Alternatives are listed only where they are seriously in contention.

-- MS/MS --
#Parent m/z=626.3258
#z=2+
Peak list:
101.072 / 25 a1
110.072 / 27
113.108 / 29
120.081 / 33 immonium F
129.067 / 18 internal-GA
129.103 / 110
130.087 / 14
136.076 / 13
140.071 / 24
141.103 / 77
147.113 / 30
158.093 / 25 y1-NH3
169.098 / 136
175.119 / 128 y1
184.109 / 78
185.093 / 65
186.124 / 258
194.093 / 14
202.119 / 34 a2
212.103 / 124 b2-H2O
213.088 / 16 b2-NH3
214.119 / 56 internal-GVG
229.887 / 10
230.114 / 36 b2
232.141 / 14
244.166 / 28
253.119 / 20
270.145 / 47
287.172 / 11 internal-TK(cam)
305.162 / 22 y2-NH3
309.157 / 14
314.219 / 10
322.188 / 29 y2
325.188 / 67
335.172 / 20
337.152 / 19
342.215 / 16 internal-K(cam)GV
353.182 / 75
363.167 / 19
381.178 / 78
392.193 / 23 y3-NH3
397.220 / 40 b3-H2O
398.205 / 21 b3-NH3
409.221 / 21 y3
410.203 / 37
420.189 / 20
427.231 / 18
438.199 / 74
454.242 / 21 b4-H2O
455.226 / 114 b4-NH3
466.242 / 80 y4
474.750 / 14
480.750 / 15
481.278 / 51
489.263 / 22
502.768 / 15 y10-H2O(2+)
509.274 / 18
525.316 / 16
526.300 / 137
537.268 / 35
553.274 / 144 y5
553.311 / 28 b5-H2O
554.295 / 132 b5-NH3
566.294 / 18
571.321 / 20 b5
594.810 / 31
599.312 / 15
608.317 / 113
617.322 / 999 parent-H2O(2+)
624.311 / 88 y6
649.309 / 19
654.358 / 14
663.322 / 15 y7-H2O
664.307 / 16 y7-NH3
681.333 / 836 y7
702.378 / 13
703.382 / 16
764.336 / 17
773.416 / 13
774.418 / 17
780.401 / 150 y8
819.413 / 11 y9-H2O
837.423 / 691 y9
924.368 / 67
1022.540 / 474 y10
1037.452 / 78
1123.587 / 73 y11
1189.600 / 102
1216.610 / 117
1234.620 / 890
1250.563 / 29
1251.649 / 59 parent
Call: QTK(cam)GVGASGSFR
Estimated confidence: 90%
Calculated monoisotopic mass: 1250.6367 Da; Matched intensity: 58%; Bonds covered: 11 of 11; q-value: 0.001; Stretches of unproven order: none

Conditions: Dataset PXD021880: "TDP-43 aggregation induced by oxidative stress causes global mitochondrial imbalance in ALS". The sample originates from Mus musculus. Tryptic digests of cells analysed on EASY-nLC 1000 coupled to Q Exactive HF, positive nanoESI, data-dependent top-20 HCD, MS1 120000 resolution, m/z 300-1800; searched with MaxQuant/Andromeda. The proteins were cleaved with trypsin. Instrument | Q Exactive HF. These are deconvoluted peaks, so an ion of higher charge, the precursor included, can appear at its 1+ m/z.